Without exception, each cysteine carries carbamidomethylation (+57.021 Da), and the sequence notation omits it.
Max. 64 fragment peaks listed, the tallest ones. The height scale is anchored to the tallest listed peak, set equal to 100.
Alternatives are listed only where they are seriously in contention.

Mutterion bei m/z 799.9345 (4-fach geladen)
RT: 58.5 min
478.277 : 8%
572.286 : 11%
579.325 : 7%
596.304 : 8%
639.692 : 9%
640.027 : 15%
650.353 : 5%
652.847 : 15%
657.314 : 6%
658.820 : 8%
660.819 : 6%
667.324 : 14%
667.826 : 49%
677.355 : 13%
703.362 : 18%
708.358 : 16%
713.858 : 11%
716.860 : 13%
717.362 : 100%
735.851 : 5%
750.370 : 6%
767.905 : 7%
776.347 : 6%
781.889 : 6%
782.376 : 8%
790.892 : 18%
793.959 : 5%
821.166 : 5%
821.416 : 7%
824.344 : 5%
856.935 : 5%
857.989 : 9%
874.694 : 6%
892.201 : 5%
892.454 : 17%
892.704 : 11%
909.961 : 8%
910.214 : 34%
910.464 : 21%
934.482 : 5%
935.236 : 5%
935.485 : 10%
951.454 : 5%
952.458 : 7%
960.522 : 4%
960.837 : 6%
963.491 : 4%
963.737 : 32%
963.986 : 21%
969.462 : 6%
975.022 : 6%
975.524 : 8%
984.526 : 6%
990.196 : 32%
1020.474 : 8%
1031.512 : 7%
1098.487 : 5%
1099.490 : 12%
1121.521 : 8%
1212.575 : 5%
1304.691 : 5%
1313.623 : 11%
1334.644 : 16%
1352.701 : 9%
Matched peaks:
- 793.96: y16(2+)
- 857.99: y17(2+)
- 934.48: b18(2+)
- 990.20: b29(3+)
Sequence: ANGDLARLINSDEIQSAVRPAKSAGPKHAPL
Assignment confidence: about even, 60%
Next best: nothing close

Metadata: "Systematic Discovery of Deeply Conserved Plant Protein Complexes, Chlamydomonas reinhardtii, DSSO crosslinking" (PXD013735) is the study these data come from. The sample comes from Chlamydomonas reinhardtii. Conditions of this sample: run type: fraction series; strain: UTEX 90; material: whole-cell native extract; treatment: DSSO crosslinking (0.5 mM, 1 hour); extract: size exclusion chromatography fraction of native extract; fraction: SEC fraction 6. Proteins were subjected to digestion with chymotrypsin. For these measurements the instrument was Orbitrap Fusion Lumos and fragmentation was done by CID.